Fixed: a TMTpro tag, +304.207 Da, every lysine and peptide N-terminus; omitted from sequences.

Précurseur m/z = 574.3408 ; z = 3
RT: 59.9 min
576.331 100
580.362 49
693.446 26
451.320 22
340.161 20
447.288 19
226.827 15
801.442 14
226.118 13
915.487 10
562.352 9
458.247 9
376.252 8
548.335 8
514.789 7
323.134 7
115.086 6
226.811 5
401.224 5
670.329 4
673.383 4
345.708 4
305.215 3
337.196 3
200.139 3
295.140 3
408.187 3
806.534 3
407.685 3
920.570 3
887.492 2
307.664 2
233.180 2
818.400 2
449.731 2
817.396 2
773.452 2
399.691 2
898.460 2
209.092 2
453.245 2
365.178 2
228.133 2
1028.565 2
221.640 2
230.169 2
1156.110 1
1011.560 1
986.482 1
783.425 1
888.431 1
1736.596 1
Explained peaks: NL-CO internal (200.139) | PQ internal (226.118) | NL internal (228.133) | tag ion (305.215) | PQN internal (340.161) | b1 (376.252) | b2 (447.288) | y1 (451.320) | PQNL internal (453.245) | a3 (548.335) | y2-H2O (562.352) | b3 (576.331) | y2 (580.362) | b4 (673.383) | y3 (693.446) | a5 (773.452) | b5-H2O (783.425) | b5 (801.442) | y4 (806.534) | a6 (887.492) | b6-NH3 (898.460) | b6 (915.487) | y5 (920.570) | b7 (1028.565)
First choice: AAEPQNLIEK - 0.99
PTMs: only the fixed ones | Calculated mass: 1720.0016 Da | Mass error: -0.6 ppm | Share of listed intensity explained: 77% | Cleavages seen: 9 of 9 | Precursor neutral mass: 1720.001 Da | Residues the ladder does not order: none

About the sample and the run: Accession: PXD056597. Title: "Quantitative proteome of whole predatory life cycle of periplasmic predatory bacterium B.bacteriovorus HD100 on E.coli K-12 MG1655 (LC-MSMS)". Derived from Bdellovibrio bacteriovorus HD100. Proteolysis: trypsin. MS instrument: Orbitrap Fusion Lumos.